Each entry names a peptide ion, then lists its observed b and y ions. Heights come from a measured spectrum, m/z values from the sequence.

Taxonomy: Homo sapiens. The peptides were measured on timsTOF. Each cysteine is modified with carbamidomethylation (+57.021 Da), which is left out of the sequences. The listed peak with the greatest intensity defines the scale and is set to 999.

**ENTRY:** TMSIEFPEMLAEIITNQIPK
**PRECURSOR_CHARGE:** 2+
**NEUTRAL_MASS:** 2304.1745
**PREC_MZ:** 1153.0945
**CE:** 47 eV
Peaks
433.212:414 b4;
485.308:729 y4;
562.254:999 b5;
700.399:378 y6;
709.323:846 b6;
806.375:621 b7;
813.483:333 y7;
926.567:648 y8;
1066.458:306 b9;
1126.647:333 y10;
1499.814:315 y13;
1596.867:585 y14

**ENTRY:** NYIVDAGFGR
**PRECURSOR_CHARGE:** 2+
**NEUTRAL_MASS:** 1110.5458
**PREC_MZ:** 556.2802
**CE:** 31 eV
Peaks
278.114:492 b2;
379.209:204 y3;
391.198:613 b3;
436.230:405 y4;
490.266:435 b4;
507.267:639 y5;
605.293:405 b5;
622.294:999 y6;
676.330:288 b6;
721.363:916 y7;
733.352:340 b7;
834.447:647 y8;
880.420:204 b8;
997.510:291 y9

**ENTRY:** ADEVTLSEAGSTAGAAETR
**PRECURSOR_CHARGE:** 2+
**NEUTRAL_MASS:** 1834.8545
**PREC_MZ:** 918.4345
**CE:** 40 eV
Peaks
276.167:734 y2;
316.114:520 b3;
405.209:224 y3;
415.182:270 b4;
476.246:617 y4;
516.230:438 b5;
547.283:352 y5;
604.305:255 y6;
629.314:489 b6;
675.342:693 y7;
716.346:392 b7;
776.390:647 y8;
845.389:229 b8;
863.422:235 y9;
916.426:290 b9;
920.443:999 y10;
973.447:290 b10;
991.480:392 y11;
1120.523:224 y12;
1161.527:240 b12;
1207.555:148 y13;
1232.564:270 b13;
1320.639:296 y14;
1421.687:285 y15;
1431.660:102 b16

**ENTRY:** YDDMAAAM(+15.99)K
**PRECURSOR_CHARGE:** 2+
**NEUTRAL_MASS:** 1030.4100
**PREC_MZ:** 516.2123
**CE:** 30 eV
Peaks
279.098:255 b2;
294.148:58 y2;
365.185:221 y3;
394.124:190 b3;
436.222:409 y4;
507.260:590 y5;
525.165:115 b4;
596.202:207 b5;
638.300:510 y6;
738.276:122 b7;
753.327:999 y7;
868.354:747 y8

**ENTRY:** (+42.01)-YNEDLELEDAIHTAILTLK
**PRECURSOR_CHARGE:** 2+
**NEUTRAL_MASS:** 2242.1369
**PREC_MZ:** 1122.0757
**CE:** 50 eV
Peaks
361.245:937 y3;
449.167:822 b3;
564.194:718 b4;
587.413:739 y5;
658.450:239 y6;
677.278:624 b5;
806.320:687 b6;
896.556:323 y8;
919.404:718 b7;
1009.640:999 y9;
1080.678:458 y10;
1195.704:343 y11;
1324.747:354 y12;
1437.831:489 y13;
1566.874:552 y14

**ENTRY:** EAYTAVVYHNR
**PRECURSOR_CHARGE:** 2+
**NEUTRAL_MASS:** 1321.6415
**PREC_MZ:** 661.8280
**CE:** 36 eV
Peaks
289.162:320 y2;
364.150:331 b3;
426.221:476 y3;
465.198:430 b4;
536.235:288 b5;
589.284:302 y4;
635.304:338 b6;
688.353:505 y5;
734.372:185 b7;
787.421:999 y6;
858.458:334 y7;
959.506:228 y8;
1034.494:117 b9;
1122.569:316 y9